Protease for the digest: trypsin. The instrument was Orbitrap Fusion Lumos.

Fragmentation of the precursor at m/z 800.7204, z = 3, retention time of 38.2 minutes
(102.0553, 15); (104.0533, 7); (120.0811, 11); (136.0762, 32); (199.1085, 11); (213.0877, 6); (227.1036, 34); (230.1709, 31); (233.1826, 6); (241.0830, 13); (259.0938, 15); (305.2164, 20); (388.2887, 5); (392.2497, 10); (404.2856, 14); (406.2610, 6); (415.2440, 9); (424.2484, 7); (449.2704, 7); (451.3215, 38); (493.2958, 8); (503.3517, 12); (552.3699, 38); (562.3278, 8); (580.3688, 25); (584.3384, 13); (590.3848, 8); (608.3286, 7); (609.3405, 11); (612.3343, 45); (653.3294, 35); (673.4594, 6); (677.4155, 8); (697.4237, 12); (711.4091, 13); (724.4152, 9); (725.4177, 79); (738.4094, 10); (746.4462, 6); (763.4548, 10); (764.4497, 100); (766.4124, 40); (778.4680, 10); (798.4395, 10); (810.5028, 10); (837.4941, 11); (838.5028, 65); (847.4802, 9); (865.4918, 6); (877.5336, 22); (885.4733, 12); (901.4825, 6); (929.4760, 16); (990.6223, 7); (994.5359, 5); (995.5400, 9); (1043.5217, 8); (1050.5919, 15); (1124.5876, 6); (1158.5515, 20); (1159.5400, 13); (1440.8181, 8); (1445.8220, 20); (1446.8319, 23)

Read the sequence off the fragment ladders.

The precursor's neutral mass is 2399.139 Da, given m/z 800.7204 and charge 3+.

Reading from the C-terminal end, the y series starts at water plus a proton (19.018):
y1 451.3215: +432.3037 = K(+304.21)
y2 580.3688: +129.0473 = E
y3 711.4091: +131.0403 = M
y4 798.4395: +87.0304 = S
y5 885.4733: +87.0338 = S
From the last y ion to the intact peptide (MH+): 1514.67 = residues left unassigned

In the b series, reading runs from the N-terminus and begins at a proton (1.007):
b1 406.2610: +405.2537 = T with the terminal +304.21
b2 493.2958: +87.0348 = S
b3 653.3294: +160.0336 = C(+57.02)
b4 766.4124: +113.0830 = L/I
b5 929.4760: +163.0636 = Y
b6 1043.5217: +114.0457 = N
b7 1158.5515: +115.0298 = D

Across the two ladders, b 1158.5515 to the complement of y 885.4733: 357.13 = residues left unassigned

Combined: (+304.21)-TSC(+57.02)LYND(357.13 Da)SSMEK(+304.21). These steps give only the mass of each gap. Each L may be isoleucine.

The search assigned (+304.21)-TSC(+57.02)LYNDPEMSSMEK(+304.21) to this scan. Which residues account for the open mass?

The gap of 357.13 is PEM, calculated 357.136.
Whole peptide: calculated 2399.130 Da, measured 2399.139.

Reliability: 0.99
Peak identities: 102.0553 [immonium E], 104.0533 [immonium M], 136.0762 [immonium Y], 305.2164 [cleaved tag], 406.2610 [b1], 451.3215 [y1], 493.2958 [b2], 580.3688 [y2], 653.3294 [b3], 711.4091 [y3], 766.4124 [b4], 798.4395 [y4], 885.4733 [y5], 901.4825 [a5], 929.4760 [b5], 1043.5217 [b6], 1158.5515 [b7]
Another precursor seems to contribute: (+304.21)-SGYLLPDTK(+304.21), charge 2, m/z 801.48; its peaks: 449.2704 [b2], 552.3699 [y2], 612.3343 [b3], 725.4177 [b4], 764.4497 [y4], 838.5028 [b5], 877.5336 [y5], 990.6223 [y6], 1050.5919 [b7]